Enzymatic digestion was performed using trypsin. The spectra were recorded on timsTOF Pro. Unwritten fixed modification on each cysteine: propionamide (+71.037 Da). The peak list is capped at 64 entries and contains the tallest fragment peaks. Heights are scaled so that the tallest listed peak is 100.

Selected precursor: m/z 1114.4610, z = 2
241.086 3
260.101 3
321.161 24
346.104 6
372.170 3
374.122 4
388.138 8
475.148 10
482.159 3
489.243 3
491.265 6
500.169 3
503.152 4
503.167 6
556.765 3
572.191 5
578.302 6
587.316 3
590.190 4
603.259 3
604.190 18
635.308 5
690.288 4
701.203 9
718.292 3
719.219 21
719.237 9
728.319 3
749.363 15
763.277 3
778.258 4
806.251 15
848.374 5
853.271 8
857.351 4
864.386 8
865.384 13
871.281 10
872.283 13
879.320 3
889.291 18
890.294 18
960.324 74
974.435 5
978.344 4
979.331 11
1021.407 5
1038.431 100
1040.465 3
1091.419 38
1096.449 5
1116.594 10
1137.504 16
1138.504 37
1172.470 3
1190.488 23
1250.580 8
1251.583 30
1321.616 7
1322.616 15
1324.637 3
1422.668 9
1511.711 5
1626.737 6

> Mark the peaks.
ion	m/z
y2	321.161
y4	491.265
y5	578.302
y6	635.308
y7	749.363
y8	864.386
y9	1038.431
y10	1137.504
y11	1250.580
y12	1321.616
y13	1422.668
b2	346.104
b3	475.148
b4	604.190
b5	719.219
b6	806.251
b8	978.344
b9	1091.419
b10	1190.488
y9-NH3	1021.407
b5-H2O	701.203
b7-H2O	889.291
b8-H2O	960.324
b10-H2O	1172.470
a6	778.258
internal-EED	374.122
b7-H2O M+1	890.294

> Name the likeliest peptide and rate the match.
[Acetyl]-CEEEDSTALVCDNGSGLCK
Posterior probability: 0.99
Close rivals: nothing close

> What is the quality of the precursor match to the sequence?
The calculated m/z equals 1114.4612; accordingly, the error equals -0.2 ppm.